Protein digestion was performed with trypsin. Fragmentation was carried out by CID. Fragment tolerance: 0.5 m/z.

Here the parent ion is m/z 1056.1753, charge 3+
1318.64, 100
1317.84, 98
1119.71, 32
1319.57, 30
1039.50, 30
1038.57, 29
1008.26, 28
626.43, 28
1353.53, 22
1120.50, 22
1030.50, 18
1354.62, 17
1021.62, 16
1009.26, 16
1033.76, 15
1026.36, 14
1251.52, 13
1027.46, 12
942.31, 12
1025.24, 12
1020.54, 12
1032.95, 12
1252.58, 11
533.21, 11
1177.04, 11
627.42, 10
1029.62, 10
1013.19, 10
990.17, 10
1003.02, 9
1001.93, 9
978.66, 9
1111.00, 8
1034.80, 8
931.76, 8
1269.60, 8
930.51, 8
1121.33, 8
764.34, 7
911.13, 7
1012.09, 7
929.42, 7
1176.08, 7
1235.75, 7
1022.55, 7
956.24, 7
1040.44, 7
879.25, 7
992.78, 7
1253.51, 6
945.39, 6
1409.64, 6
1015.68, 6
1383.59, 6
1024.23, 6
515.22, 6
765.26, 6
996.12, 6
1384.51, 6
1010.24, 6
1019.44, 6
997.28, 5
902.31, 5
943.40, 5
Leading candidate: FSVQAPGEIPYN[Deamidated]GIYYDPPDEEKYVFK (likely, 80%)
Neutral mass: 3165.504 Da
What each peak is:
m/z 515.22: b5-H2O
m/z 533.21: b5
m/z 626.43: y10^2+
m/z 929.42: b9
m/z 931.76: y15^2+
m/z 942.31: y7
m/z 943.40: y7 13C
m/z 1008.26: b10-H2O
m/z 1009.26: b10-H2O 13C
m/z 1026.36: b10
m/z 1027.46: b10 13C
m/z 1039.50: y8-H2O
m/z 1119.71: y18^2+
m/z 1176.08: y19^2+
m/z 1251.52: y10
m/z 1252.58: y10 13C
m/z 1317.84: y22^2+
m/z 1353.53: y23^2+